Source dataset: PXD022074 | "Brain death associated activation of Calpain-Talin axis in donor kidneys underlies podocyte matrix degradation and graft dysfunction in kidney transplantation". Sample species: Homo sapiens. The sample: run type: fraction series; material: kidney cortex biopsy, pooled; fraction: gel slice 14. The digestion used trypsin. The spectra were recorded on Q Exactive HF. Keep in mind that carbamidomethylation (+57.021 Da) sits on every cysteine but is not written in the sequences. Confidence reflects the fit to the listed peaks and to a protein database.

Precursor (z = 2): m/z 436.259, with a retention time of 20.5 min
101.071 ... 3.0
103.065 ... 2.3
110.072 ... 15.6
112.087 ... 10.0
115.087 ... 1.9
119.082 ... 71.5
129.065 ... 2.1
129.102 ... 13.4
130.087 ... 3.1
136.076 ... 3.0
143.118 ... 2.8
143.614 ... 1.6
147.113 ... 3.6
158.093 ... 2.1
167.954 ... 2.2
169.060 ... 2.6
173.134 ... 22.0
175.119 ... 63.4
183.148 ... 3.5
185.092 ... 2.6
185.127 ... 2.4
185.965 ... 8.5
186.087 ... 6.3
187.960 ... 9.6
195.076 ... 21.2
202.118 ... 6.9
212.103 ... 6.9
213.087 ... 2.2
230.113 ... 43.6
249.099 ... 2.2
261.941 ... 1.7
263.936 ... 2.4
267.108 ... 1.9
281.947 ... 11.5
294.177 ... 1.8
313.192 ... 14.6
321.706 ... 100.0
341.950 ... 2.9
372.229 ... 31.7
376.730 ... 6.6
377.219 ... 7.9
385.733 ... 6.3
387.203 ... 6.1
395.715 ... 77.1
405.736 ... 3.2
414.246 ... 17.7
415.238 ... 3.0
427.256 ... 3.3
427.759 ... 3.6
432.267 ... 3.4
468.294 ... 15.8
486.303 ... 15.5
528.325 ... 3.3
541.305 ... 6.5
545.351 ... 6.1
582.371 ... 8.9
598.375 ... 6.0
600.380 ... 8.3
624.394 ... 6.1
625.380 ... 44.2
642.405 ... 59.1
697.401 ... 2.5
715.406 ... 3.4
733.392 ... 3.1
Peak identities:
m/z 175.12: y1
m/z 432.27: y3
m/z 545.35: y4
m/z 642.41: y5
m/z 321.71: y5(2+)
m/z 385.73: y6(2+)
m/z 230.11: b2
m/z 697.40: b6
m/z 158.09: y1-NH3
m/z 415.24: y3-NH3
m/z 528.33: y4-NH3
m/z 624.39: y5-H2O
m/z 625.38: y5-NH3
m/z 313.19: y5-NH3(2+)
m/z 376.73: y6-H2O(2+)
m/z 377.22: y6-NH3(2+)
m/z 212.10: b2-H2O
m/z 213.09: b2-NH3
m/z 202.12: a2
m/z 427.26: p-H2O(2+)
m/z 468.29: int(PLTR)
m/z 101.07: immonium Q
m/z 112.09: immonium R-NH3
Proposed peptides:
1. TQPLTRR (99%)
PTMs: none
Calculated mass: 870.5035 Da
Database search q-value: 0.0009
Protein's organism: Homo sapiens
Measured neutral mass: 870.503 Da
Stretches of unproven order: T5-R6